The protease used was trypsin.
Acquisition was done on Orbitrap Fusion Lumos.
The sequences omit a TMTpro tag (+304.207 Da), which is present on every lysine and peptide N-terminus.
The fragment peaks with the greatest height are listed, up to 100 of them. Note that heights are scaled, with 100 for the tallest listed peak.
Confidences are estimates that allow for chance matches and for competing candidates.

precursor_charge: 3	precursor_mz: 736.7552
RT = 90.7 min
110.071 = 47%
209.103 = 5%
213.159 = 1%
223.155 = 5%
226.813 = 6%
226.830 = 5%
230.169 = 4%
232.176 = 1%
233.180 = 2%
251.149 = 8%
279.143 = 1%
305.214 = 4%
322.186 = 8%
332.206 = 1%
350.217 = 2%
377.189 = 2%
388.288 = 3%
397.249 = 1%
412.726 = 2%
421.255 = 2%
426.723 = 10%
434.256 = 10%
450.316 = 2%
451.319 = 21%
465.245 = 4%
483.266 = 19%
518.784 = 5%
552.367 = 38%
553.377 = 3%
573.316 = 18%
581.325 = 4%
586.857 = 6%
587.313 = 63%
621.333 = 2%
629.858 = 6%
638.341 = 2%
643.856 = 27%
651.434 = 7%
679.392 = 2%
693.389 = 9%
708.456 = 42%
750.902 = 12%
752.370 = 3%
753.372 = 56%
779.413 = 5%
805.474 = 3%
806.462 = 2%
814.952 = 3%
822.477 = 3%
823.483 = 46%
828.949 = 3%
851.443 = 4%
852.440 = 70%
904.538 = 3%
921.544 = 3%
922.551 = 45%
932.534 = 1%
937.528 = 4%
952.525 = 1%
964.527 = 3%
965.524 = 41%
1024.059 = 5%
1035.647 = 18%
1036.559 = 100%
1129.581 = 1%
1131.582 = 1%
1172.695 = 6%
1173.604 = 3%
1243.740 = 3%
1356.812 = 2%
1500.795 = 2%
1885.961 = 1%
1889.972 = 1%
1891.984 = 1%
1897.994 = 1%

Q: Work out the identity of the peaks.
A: {"y1 +K": 451.319, "y2 +T": 552.367, "y3 +V": 651.434, "y4 +G": 708.456, "y5 +D": 823.483, "y6 +V": 922.551, "y8 +HL": 1172.695, "y9 +A": 1243.740, "y10 +I": 1356.812, "b1 +E": 434.256, "b2 +F": 581.325, "b3 +G": 638.341, "b4 +D": 753.372, "b5 +V": 852.440, "b6 +I": 965.524, "b7 +A": 1036.559, "b8²⁺ +H": 587.313, "b9²⁺ +L": 643.856, "b10²⁺ +V": 693.389, "b11 +D": 1500.795, "b11²⁺": 750.902, "b12²⁺ +G": 779.413, "b13²⁺ +V": 828.949, "y5-H2O": 805.474, "y5-NH3": 806.462, "y6-H2O": 904.538, "a6": 937.528, "internal AH": 209.103, "internal VI": 213.159, "internal HL-CO": 223.155, "internal HL": 251.149, "internal IAH": 322.186, "internal HLV": 350.217, "internal VIAH": 421.255, "internal HLVD": 465.245, "imm(H)": 110.071, "whole tag": 305.214}

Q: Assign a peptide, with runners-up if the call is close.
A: EFGDVIAHLVDGVTK, 99%